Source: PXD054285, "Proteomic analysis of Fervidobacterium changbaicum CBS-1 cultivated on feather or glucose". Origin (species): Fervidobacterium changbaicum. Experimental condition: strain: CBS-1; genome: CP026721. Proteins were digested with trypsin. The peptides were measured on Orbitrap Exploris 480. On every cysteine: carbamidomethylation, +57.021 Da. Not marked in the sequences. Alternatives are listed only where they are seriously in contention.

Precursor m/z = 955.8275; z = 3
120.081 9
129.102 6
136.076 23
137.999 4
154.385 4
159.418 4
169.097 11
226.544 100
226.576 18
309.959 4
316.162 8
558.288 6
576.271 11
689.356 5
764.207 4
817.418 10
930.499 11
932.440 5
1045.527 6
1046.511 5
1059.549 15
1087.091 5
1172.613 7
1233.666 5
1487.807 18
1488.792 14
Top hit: FLEQEGLDLYAVPAFIEIQIGNETR - 90%
Mods: none
Elemental formula: C131H201N31O41
Precursor error: +0.4 ppm
Intensity explained: 38%
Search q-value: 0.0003
Residues whose order the peaks leave open: F1-L7, Y10-V12, P13-F15, I18-Q19, G21-R25
Peaks accounted for: [(120.08, "F immonium"), (136.08, "Y immonium"), (576.27, "y(5)"), (689.36, "y(6)"), (817.42, "b(7)"), (930.50, "y(8)"), (932.44, "b(8)"), (1045.53, "b(9)"), (1059.55, "y(9)"), (1172.61, "y(10)"), (1487.81, "y(13)")]